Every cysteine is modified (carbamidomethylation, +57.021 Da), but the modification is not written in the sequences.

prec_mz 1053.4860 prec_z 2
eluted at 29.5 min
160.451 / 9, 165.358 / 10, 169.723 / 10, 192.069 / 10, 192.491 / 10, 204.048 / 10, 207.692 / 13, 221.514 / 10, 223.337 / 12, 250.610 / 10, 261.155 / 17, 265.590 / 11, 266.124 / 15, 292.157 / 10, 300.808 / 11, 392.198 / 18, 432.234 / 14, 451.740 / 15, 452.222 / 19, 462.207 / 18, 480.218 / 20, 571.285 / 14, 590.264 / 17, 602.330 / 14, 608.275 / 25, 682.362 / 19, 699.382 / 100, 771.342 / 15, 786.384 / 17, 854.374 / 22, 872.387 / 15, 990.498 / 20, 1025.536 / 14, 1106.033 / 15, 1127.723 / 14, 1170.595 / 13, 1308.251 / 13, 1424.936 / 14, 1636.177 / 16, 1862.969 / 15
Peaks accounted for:
261.155	y2 +NK
392.198	y3 +M
602.330	y5 +PL
699.382	y6 +P
990.498	y9 +AGY
480.218	b4
608.275	b5 +Q
771.342	b6 +Y
872.387	b7 +T
682.362	y6-NH3
1170.595	y11-CH4SO
462.207	b4-H2O
590.264	b5-H2O
854.374	b7-H2O
452.222	a4
266.124	int. HQ
Plausible peptides:
1. ENVHQYTPM(ox)AGYPPLMNK, probability 99%
PTMs: oxidation on M9; Elemental formula: C93H140N24O28S2; Backbone bonds with an ion: 9 of 17; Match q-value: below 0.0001; From protein: 2-keto-4-methylthiobutyrate aminotransferase (Fjoh_0009, A5FP16); Organism: Flavobacterium johnsoniae; Neutral mass: 2104.957 Da

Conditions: Sample source (organism): Flavobacterium johnsoniae UW101. The sample: strain: UW101; material: soluble fraction; extract: SDS-PAGE gel bands, trypsin digest. The proteins underwent trypsin digestion. Instrument used: Orbitrap Fusion Lumos.